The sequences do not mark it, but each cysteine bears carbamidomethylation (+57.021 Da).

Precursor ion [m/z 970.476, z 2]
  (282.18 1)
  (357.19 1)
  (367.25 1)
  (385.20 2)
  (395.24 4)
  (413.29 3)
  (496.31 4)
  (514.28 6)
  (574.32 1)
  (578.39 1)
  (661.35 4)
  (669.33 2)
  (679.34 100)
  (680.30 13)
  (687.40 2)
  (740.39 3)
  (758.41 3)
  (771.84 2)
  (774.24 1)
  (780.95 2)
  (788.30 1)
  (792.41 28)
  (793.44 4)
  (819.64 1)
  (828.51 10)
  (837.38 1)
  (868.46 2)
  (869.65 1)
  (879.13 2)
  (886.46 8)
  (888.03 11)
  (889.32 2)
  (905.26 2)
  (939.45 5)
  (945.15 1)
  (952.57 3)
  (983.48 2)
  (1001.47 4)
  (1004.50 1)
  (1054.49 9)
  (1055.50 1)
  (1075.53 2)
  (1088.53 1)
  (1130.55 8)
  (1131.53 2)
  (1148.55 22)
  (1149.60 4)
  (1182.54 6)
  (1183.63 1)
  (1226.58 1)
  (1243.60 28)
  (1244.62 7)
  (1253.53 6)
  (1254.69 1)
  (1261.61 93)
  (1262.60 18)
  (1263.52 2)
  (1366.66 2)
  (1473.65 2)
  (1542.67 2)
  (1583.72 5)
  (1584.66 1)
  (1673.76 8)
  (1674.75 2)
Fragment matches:
m/z 679.34: y6
m/z 792.41: y7
m/z 939.45: y8
m/z 1054.49: y9
m/z 1182.54: y10
m/z 1253.53: y11
m/z 1366.66: y12
m/z 1583.72: y14
m/z 357.19: b4
m/z 687.40: b7
m/z 758.41: b8
m/z 886.46: b9
m/z 1001.47: b10
m/z 1148.55: b11
m/z 1261.61: b12
m/z 1473.65: b14
m/z 1673.76: b16
m/z 661.35: y6-H2O
m/z 669.33: b7-H2O
m/z 740.39: b8-H2O
m/z 868.46: b9-H2O
m/z 983.48: b10-H2O
m/z 1130.55: b11-H2O
m/z 1243.60: b12-H2O
m/z 1542.67: b15-H2O
m/z 680.30: y6+i
m/z 793.44: y7+i
m/z 869.65: b9-H2O+i
m/z 1055.50: y9+i
m/z 1149.60: b11+i
m/z 1183.63: y10+i
m/z 1254.69: y11+i
m/z 1262.60: b12+i
m/z 1584.66: y14+i
m/z 1674.75: b16+i
Suggested sequence: SVAVGCLAQDFLPDSITF [firm, 99%]
Elemental formula: C87H134N20O28S; Backbone bonds with an ion: 10 of 17; Protein match: Immunoglobulin heavy constant mu (IGHM, P01871); Position in protein: 23-40; Taxon: Homo sapiens

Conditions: This one is from Homo sapiens. Experimental condition: method: Orbitrap Fusion Lumos, chymotrypsin digest, CID. Protein cleavage by chymotrypsin. The technique used to fragment the peptides was CID. Fragment masses are of low resolution, good to about 0.5 m/z.